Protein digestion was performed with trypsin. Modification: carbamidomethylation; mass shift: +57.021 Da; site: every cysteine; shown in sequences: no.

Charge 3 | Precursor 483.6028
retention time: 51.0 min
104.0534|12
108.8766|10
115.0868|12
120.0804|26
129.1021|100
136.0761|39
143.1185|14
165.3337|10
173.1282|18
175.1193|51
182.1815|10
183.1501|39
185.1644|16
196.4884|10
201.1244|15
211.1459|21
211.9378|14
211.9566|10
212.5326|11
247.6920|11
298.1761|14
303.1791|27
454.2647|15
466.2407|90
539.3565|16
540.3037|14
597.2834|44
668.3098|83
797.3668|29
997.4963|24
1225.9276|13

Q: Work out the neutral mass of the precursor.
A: Take the m/z, subtract 1.00728, multiply what remains by 3, and you get 1447.787 Da.

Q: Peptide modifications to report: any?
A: Yes, it is modified: oxidation on M9.

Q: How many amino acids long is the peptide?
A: A total of 12 residues.

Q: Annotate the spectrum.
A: 175.1193 y(1) +R; 303.1791 y(2) +Q; 597.2834 y(4) +M[Oxidation]F; 797.3668 y(6) +EA; 539.3565 b(5); 298.1761 int PIS; 540.3037 int PISLE; 104.0534 imm M; 120.0804 imm F

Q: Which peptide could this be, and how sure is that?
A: {"IKPISLEAM[Oxidation]FQR": 0.98}

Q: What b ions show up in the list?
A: b5.

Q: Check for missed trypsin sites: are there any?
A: There are none.

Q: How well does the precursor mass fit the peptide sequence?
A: With a calculated m/z of 483.6025, the error comes to +0.6 ppm.